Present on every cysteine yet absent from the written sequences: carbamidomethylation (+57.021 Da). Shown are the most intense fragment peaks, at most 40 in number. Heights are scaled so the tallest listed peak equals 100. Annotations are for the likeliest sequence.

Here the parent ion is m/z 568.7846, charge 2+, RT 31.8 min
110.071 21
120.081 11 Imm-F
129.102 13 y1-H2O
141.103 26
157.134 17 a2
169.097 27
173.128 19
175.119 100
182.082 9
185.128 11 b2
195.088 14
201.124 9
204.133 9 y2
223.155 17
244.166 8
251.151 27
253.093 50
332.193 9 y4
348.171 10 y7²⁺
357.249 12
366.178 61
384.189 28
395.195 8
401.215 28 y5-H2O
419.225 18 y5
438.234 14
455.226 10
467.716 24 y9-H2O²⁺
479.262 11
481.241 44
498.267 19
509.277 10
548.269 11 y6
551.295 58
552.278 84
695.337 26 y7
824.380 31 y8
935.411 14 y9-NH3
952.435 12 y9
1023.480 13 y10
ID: LAQEFQ[Deamidated]SGAGK
Probability correct: 99%
Mods: deamidation on Q6; Cleavages seen: 8 of 10; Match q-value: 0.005; Neutral mass: 1135.555 Da

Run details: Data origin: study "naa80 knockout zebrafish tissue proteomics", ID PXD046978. The origin of the sample is Danio rerio. Sample conditions: material: gut; genotype: wild type. The proteins were cleaved with trypsin. MS/MS on Orbitrap Exploris 480, fragmentation by HCD.